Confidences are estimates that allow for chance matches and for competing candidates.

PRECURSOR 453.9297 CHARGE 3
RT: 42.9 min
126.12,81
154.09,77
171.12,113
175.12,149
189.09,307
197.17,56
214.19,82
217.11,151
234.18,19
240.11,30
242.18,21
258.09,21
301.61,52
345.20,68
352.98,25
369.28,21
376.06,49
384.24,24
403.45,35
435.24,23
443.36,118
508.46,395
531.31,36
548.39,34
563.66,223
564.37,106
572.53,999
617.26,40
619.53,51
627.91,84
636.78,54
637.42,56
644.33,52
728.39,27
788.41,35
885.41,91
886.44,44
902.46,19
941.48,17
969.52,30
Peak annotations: 175.12: y1+ | 435.24: y3+ | 548.39: y4+ | 352.98: y5++ | 403.45: y6++ | 902.46: y7+ | 508.46: y8++ | 572.53: y9++ | 636.78: y10++ | 217.11: b2+ | 345.20: b3+ | 531.31: y4-NH3+ | 885.41: y7-NH3+ | 563.66: y9-H2O++ | 627.91: y10-H2O++ | 189.09: a2+ | 886.44: y7-NH3+ isotope
Best match: SEQLPTRLFIR - almost certain, 99%
Mods: none; Monoisotopic mass: 1358.7670 Da; Precursor error: +0.2 ppm; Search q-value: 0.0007; Measured neutral mass: 1358.767 Da; Order not shown by the fragments: F9-I10

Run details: enzyme=trypsin. The mass spectrometer used was Orbitrap Fusion, with HCD as the fragmentation method. Fragment tolerance: 0.5 m/z.